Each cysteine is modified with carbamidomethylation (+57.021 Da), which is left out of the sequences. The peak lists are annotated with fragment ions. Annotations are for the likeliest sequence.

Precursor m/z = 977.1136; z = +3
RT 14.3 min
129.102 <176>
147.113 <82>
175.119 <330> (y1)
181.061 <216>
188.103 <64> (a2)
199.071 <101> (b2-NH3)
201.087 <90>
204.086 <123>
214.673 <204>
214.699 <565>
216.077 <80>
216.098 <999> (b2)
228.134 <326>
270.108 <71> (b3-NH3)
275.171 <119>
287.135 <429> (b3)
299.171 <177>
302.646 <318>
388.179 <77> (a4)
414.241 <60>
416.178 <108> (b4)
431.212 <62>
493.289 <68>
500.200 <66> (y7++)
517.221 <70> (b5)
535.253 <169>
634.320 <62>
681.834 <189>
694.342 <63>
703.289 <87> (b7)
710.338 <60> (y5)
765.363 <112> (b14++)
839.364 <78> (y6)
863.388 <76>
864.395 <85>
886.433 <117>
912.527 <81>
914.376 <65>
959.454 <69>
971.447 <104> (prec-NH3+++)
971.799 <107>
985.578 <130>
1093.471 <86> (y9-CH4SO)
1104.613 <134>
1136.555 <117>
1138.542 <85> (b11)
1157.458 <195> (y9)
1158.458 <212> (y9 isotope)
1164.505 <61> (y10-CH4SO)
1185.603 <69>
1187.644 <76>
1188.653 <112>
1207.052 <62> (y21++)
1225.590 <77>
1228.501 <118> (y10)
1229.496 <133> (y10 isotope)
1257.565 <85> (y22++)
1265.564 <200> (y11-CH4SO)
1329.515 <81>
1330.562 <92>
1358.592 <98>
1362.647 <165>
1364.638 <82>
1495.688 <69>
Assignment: SQAETGEIKGHYLN[+0.9840]ATAGTCEEM[+15.9949]MKR - 35%; alternatively SQAETGEIKGHYLN[+0.9840]ATAGTCEEMM[+15.9949]KR - 35%; alternatively other - 30%
The doubt is over which residue is modified.
Measured neutral mass: 2928.319 Da

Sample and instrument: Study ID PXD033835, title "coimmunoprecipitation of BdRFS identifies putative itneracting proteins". organism=Brachypodium distachyon. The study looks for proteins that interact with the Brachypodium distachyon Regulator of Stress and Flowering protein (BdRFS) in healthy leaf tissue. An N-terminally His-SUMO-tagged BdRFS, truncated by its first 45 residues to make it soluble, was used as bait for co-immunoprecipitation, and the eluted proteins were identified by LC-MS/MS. Conditions of this sample: material: leaf; health: healthy; extract: co-immunoprecipitation eluate, in-gel trypsin digest. enzyme=trypsin. The peptide ions were fragmented by HCD; the mass spectrometer was Q Exactive HF.